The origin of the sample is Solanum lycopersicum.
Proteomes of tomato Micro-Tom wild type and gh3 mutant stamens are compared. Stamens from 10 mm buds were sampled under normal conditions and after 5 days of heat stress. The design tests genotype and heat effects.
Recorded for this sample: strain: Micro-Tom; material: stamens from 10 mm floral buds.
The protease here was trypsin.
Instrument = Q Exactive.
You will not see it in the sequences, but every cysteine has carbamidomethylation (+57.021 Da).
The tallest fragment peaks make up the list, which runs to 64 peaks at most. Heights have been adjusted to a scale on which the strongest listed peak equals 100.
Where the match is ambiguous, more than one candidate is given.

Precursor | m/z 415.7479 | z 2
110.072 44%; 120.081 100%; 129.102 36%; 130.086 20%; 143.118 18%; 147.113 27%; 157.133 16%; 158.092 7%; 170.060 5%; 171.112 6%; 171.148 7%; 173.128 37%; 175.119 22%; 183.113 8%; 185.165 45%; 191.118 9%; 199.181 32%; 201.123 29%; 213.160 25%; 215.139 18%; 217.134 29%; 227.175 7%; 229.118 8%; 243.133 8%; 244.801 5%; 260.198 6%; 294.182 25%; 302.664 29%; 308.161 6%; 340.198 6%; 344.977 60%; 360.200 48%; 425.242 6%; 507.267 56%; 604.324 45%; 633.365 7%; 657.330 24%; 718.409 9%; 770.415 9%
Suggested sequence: LIPFGAGR
How sure: 0.65
Alternative assignments: LLPFGAGR [0.30]
These differ only by I and L, which have the same mass.
Fragment assignments for the leading candidate:
* 175.12 = y1
* 360.20 = y4
* 507.27 = y5
* 604.32 = y6
* 302.66 = y6²⁺
* 227.18 = b2
* 158.09 = y1-NH3
* 199.18 = a2
* 120.08 = immonium F